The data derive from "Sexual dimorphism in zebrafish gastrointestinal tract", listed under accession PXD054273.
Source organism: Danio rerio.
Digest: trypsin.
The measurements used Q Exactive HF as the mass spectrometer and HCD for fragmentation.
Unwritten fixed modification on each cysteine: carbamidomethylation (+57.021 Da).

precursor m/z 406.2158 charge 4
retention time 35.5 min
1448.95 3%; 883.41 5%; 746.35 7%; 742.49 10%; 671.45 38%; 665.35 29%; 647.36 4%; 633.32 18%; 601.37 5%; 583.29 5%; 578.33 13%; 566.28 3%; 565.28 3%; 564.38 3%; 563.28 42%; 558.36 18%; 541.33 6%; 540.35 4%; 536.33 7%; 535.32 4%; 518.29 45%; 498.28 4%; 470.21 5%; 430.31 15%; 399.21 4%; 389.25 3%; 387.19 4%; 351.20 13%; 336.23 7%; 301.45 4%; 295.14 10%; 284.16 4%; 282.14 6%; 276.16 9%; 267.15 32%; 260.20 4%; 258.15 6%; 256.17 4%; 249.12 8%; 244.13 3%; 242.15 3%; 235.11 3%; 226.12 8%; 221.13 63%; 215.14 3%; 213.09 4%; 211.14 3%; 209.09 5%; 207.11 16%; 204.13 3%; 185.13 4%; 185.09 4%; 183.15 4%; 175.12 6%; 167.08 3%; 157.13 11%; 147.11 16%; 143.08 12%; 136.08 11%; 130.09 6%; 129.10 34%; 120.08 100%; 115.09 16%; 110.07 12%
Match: LDKPSVVHYICYK (confidence 90%)
Elemental formula: C75H116N18O20S; Error: +0.4 ppm; Intensity explained: 17%; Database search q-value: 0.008; Protein's organism: Danio rerio
Marked peaks:
| m/z | ion |
|---|---|
| 129.10 | y1-H2O |
| 633.32 | y10^2+ |
| 147.11 | y1 |
| 110.07 | imm. H |
| 136.08 | imm. Y |
| 295.14 | y6^3+ |
| 746.35 | y5 |
| 130.09 | y1-NH3 |
| 470.21 | y3 |
| 883.41 | y6 |
| 583.29 | y4 |
| 565.28 | y4-H2O |